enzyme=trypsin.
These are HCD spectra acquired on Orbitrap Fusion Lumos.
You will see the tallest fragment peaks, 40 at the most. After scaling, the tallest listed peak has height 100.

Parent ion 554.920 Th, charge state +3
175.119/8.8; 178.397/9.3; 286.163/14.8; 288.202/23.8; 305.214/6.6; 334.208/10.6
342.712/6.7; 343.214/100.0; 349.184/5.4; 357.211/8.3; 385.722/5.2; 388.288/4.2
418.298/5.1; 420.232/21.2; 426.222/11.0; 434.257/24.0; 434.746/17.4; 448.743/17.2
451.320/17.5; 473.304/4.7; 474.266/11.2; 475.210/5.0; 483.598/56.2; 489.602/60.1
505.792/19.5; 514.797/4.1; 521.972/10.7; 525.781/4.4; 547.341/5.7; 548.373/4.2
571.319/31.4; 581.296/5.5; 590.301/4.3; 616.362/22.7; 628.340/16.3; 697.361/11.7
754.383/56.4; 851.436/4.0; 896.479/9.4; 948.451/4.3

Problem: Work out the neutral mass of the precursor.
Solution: Neutral mass: 1661.738 Da; formula: (m/z − 1.00728) × 3.

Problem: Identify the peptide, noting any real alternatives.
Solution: (+304.21)-EIS(+79.97)PGS(+79.97)GPGEIR - near certain

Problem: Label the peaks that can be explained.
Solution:
* 175.119 = y1
* 286.163 = y5 2+
* 288.202 = y2
* 305.214 = whole tag
* 349.184 = y7-H3PO4 2+
* 426.222 = y9-H3PO4 2+
* 434.257 = b1
* 474.266 = y4
* 475.210 = y9 2+
* 547.341 = b2
* 571.319 = y5
* 616.362 = b3-H3PO4
* 628.340 = y6
* 697.361 = y7-H3PO4
* 754.383 = y8-H3PO4
* 851.436 = y9-H3PO4

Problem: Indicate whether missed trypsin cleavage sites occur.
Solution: Zero missed sites.

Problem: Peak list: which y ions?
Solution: y1, y2, y4, y5, y6 and y9.

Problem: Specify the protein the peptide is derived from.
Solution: Band 4.1-like protein 2 (EPB41L2, O43491), residues 713 to 724.

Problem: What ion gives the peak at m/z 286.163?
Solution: m/z 286.163 = y5 2+; the last 5 residues (PGEIR), charge 2+.